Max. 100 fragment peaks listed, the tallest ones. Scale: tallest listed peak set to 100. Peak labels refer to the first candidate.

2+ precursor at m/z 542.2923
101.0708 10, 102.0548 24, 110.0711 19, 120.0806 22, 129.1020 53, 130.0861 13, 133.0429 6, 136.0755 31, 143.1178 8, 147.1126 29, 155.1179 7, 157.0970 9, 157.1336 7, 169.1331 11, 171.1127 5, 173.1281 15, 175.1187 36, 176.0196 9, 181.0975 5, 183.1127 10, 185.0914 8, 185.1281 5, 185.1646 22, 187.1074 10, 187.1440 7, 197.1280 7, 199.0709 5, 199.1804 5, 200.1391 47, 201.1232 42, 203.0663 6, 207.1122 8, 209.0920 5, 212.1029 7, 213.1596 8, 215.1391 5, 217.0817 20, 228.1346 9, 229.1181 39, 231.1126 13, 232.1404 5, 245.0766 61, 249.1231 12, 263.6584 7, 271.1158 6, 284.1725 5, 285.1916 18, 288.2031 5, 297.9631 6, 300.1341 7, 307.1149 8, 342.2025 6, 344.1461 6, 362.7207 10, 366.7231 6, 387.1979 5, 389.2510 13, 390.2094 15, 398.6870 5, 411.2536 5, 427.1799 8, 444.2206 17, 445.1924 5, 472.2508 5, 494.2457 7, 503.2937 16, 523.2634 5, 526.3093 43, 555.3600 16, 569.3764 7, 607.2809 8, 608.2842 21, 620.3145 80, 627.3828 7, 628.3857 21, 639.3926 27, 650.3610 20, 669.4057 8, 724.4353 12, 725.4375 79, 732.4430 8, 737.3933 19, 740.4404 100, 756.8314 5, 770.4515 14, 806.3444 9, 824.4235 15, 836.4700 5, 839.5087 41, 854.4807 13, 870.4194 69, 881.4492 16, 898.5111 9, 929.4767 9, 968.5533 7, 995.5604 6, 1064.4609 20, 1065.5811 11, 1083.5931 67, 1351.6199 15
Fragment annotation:
- 102.0548: E immonium
- 110.0711: H immonium
- 175.1187: y1
- 217.0817: a2
- 245.0766: b2
- 263.6584: y4^2
- 288.2031: y2
- 344.1461: b3
- 389.2510: y3
- 411.2536: y7-18^2
- 427.1799: b4-18
- 445.1924: b4
- 526.3093: y4
- 639.3926: y5
- 740.4404: y6
- 839.5087: y7
- 968.5533: y8
Ranking:
1. DEVTIHTIR, 99%
Modified residues: none
Elemental formula: C46H78N14O16
Theoretical neutral mass: 1082.5720 Da
Precursor error: -1.8 ppm
Intensity explained: 25%
Backbone bonds with an ion: 8 of 8
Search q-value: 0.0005
Observed mass: 1082.570 Da
Stretches of unproven order: none

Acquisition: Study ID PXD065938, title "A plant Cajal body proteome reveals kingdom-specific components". organism=Nicotiana benthamiana. Conditions of this sample: material: leaf nuclear fractions and isolated Cajal bodies; extract: fluorescence-activated sorted nuclei and particles, crosslink reversed; method: label-free, Orbitrap Exploris 480, top20 HCD; pooled peak list. The digest was prepared with trypsin. Peaks come from MaxQuant's processed lists, in which most multiply charged fragments are given as 1+.